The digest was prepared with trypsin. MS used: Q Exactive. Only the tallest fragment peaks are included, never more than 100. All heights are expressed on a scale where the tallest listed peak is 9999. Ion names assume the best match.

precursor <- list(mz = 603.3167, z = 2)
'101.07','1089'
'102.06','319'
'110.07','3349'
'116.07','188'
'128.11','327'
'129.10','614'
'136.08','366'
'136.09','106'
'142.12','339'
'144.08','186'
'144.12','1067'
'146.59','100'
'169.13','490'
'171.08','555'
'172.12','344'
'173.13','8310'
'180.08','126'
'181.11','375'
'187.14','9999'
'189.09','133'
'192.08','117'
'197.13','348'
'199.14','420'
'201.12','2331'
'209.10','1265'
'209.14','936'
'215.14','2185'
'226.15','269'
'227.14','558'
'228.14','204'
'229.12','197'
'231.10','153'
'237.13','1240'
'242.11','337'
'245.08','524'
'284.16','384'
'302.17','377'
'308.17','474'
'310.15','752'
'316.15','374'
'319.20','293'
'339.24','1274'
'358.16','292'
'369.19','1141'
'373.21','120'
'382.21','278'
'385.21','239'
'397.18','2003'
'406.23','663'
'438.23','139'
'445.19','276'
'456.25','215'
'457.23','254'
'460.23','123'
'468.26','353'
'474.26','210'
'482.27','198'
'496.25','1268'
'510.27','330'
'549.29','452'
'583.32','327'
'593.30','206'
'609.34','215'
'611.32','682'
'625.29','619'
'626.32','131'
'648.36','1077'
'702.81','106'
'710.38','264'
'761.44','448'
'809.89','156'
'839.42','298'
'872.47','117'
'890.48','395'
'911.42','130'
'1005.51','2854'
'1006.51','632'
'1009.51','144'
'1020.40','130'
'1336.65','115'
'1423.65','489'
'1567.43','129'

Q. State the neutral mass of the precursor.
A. By the relation M = (m/z − 1.00728) × 2, M is 1204.619 Da.

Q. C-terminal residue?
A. Lysine, i.e. K.

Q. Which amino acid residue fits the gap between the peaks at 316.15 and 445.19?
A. The residue mass of glutamate (E) is 129.04, which matches the gap of 129.04.

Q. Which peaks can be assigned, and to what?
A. 319.20 is y3 +TAK | 406.23 is y4 +S | 549.29 is y5 +E[Methyl] | 648.36 is y6 +V | 761.44 is y7 +I | 890.48 is y8 +E | 1005.51 is y9 +D | 201.12 is b2 +TV | 316.15 is b3 +D | 445.19 is b4 +E | 129.10 is y1-H2O | 302.17 is y3-NH3 | 872.47 is y8-H2O | 173.13 is a2 | 358.16 is internal-DEI | 457.23 is internal-VDEI | 102.06 is imm E

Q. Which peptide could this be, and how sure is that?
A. TVDEIVE[Methyl]STAK (90%)